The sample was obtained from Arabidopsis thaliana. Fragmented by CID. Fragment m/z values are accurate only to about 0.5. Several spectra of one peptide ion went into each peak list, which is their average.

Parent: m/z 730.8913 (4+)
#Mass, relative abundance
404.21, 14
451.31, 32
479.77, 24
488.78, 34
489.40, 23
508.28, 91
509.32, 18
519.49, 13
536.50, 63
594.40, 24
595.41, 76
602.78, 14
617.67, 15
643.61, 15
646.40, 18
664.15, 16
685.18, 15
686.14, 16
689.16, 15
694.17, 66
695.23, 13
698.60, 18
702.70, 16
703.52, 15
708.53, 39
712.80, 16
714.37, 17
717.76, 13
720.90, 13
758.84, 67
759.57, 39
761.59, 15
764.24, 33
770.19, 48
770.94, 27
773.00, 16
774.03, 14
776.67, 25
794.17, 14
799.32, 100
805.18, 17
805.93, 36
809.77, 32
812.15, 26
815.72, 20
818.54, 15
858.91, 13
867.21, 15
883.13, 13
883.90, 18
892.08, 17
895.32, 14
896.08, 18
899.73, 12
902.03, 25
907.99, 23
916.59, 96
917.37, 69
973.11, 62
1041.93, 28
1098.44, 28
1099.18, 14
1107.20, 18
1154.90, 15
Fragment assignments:
ion	m/z
y1	451.31
y2	508.28
y2 isotope	509.32
b2	519.49
y3	595.41
y9^2	643.61
b10-H2O^2	694.17
y4	708.53
y11^2	758.84
b4	761.59
y12^2	815.72
b12^2	818.54
y13^2	858.91
b13-H2O^2	883.13
b13^2	892.08
y14^2	916.59
y15^2	973.11
b17^2	1107.20
Putative IDs:
1. [+304.2054]-TLIENTLDSIC[+57.0215]AFSDDIISGK[+304.2054] | 99%
Modified residues: an iTRAQ 8-plex tag on the N-terminus, carbamidomethylation on C11 and an iTRAQ 8-plex tag on K21
Explained intensity: 38%
From protein: Glucose-6-phosphate isomerase 1, chloroplastic (PGI1, Q8H103)
Taxon: Arabidopsis thaliana